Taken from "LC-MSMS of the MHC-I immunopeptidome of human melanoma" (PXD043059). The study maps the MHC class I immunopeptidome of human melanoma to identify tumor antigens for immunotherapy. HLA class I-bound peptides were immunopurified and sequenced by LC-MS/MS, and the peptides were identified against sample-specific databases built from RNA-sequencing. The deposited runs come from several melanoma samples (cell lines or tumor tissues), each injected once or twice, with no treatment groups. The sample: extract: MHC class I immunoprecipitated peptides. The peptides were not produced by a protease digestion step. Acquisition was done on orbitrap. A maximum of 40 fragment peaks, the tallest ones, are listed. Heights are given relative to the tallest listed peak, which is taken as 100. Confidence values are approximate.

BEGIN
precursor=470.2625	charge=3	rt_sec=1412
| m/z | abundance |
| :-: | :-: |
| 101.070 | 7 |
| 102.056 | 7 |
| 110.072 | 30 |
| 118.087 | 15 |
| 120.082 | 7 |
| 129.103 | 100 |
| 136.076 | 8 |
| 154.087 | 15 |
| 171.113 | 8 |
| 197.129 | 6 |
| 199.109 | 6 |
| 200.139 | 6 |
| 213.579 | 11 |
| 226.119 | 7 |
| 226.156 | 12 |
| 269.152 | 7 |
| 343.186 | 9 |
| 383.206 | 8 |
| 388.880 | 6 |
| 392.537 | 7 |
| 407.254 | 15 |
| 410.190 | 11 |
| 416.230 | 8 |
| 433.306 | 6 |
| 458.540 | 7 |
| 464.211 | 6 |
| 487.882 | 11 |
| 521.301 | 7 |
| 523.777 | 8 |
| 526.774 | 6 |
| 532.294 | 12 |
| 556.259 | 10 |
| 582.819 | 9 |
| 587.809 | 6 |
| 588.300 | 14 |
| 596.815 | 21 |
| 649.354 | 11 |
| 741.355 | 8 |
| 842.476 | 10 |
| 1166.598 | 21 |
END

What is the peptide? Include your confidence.
RLHNQKTGQEVV
Probability correct: 99%

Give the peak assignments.
101.070 = immonium Q, 102.056 = immonium E, 110.072 = immonium H, 118.087 = y1, 407.254 = b3, 521.301 = b4, 523.777 = b9-NH3++, 532.294 = b9++, 587.809 = b10-H2O++, 588.300 = b10-NH3++, 596.815 = b10++, 649.354 = b5